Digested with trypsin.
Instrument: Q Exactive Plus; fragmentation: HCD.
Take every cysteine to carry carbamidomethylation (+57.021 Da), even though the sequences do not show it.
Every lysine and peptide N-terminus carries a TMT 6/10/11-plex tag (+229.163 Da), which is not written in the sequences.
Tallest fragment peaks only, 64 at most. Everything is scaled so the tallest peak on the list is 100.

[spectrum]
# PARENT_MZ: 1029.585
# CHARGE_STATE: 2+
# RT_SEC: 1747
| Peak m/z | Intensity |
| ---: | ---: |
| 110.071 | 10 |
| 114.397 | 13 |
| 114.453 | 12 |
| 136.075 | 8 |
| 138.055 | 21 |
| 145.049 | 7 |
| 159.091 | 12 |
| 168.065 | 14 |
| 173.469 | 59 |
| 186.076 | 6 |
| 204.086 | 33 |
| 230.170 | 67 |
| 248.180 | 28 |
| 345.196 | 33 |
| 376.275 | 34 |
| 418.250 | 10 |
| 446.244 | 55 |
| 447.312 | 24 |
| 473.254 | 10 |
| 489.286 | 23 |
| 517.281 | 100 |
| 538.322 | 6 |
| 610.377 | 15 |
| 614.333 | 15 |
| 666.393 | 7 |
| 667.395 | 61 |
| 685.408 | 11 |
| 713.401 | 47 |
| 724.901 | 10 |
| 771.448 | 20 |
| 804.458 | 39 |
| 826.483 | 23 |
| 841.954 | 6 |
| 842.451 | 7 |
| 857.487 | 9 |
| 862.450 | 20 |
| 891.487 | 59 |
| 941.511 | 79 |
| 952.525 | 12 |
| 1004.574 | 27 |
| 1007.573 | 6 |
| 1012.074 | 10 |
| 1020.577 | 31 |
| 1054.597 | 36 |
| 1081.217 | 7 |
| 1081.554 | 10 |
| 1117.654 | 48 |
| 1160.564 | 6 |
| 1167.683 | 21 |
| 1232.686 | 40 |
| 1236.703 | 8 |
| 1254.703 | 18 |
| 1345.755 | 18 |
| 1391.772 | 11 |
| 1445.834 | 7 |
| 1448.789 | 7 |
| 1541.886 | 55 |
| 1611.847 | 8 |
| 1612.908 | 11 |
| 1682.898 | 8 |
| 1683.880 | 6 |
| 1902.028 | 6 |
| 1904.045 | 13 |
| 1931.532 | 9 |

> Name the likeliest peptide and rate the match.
{"DTAPVIDLLSHGYAK": "99%"}

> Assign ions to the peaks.
376.28 [y1] | 447.31 [y2] | 610.38 [y3] | 667.40 [y4] | 804.46 [y5] | 891.49 [y6] | 1004.57 [y7] | 1117.65 [y8] | 1232.69 [y9] | 1345.76 [y10] | 1541.89 [y12] | 771.45 [y12^2] | 1612.91 [y13] | 857.49 [y14^2] | 345.20 [b1] | 446.24 [b2] | 517.28 [b3] | 614.33 [b4] | 713.40 [b5] | 826.48 [b6] | 941.51 [b7] | 1054.60 [b8] | 1167.68 [b9] | 1254.70 [b10] | 1391.77 [b11] | 1448.79 [b12] | 724.90 [b12^2] | 1611.85 [b13] | 1682.90 [b14] | 841.95 [b14^2] | 1236.70 [b10-H2O] | 418.25 [a2] | 489.29 [a3] | 685.41 [a5] | 1020.58 [precursor-H2O^2] | 538.32 [int PVIDL] | 110.07 [immonium H] | 136.08 [immonium Y] | 230.17 [intact tag] | 842.45 [b14^2+i]

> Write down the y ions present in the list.
y1, y2, y3, y4, y5, y6, y7, y8, y9, y10, y12, y13 and y14.